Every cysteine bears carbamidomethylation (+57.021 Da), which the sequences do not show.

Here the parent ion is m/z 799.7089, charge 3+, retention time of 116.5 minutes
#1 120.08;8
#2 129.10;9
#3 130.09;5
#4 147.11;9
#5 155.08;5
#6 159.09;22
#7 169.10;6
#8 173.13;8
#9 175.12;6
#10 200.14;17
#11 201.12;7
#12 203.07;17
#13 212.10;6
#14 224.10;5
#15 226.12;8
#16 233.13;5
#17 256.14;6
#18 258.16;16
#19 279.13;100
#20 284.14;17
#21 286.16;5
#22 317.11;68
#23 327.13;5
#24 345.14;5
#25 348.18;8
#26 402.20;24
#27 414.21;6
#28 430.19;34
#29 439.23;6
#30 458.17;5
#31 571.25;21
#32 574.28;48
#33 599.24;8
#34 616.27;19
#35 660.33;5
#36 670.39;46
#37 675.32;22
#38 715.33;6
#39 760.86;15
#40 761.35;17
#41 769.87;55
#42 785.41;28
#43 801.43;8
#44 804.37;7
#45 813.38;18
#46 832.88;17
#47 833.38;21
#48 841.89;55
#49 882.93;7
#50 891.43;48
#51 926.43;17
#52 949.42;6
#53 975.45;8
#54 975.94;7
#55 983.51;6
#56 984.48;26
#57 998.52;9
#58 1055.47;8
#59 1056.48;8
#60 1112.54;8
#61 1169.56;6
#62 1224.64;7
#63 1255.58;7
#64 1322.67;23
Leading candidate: SDNLWVGSPWSIENHTPENSK
Est. probability: 99%
Modifications: none
Chemical formula: C105H153N29O36
Monoisotopic mass: 2396.1033 Da
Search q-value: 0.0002
Precursor neutral mass: 2396.105 Da
Fragment annotation:
#1 120.08;8 <unassigned>
#2 129.10;9 <y1-H2O>
#3 130.09;5 <y1-NH3>
#4 147.11;9 <y1>
#5 155.08;5 <unassigned>
#6 159.09;22 <imm(W)>
#7 169.10;6 <unassigned>
#8 173.13;8 <int. SI-CO>
#9 175.12;6 <unassigned>
#10 200.14;17 <unassigned>
#11 201.12;7 <int. SI>
#12 203.07;17 <b2>
#13 212.10;6 <unassigned>
#14 224.10;5 <unassigned>
#15 226.12;8 <unassigned>
#16 233.13;5 <unassigned>
#17 256.14;6 <int. PW-CO>
#18 258.16;16 <int. WV-CO>
#19 279.13;100 <y5-NH3 2+>
#20 284.14;17 <int. PW>
#21 286.16;5 <int. WV>
#22 317.11;68 <b3>
#23 327.13;5 <unassigned>
#24 345.14;5 <unassigned>
#25 348.18;8 <y3>
#26 402.20;24 <a4>
#27 414.21;6 <unassigned>
#28 430.19;34 <b4>
#29 439.23;6 <unassigned>
#30 458.17;5 <unassigned>
#31 571.25;21 <unassigned>
#32 574.28;48 <y5>
#33 599.24;8 <b5-NH3>
#34 616.27;19 <b5>
#35 660.33;5 <unassigned>
#36 670.39;46 <unassigned>
#37 675.32;22 <y6>
#38 715.33;6 <b6>
#39 760.86;15 <y13-H2O 2+>
#40 761.35;17 <y13-NH3 2+>
#41 769.87;55 <y13 2+>
#42 785.41;28 <unassigned>
#43 801.43;8 <unassigned>
#44 804.37;7 <y14-H2O 2+>
#45 813.38;18 <y14 2+>
#46 832.88;17 <y15-H2O 2+>
#47 833.38;21 <y15-NH3 2+>
#48 841.89;55 <y15 2+>
#49 882.93;7 <y16-NH3 2+>
#50 891.43;48 <y16 2+>
#51 926.43;17 <y8>
#52 949.42;6 <unassigned>
#53 975.45;8 <y17-H2O 2+>
#54 975.94;7 <y17-NH3 2+>
#55 983.51;6 <unassigned>
#56 984.48;26 <y17 2+>
#57 998.52;9 <unassigned>
#58 1055.47;8 <y9>
#59 1056.48;8 <unassigned>
#60 1112.54;8 <unassigned>
#61 1169.56;6 <unassigned>
#62 1224.64;7 <unassigned>
#63 1255.58;7 <y11>
#64 1322.67;23 <unassigned>

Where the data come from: Proteins were digested with trypsin. The instrument in this experiment was Q Exactive HF; ions were fragmented by HCD.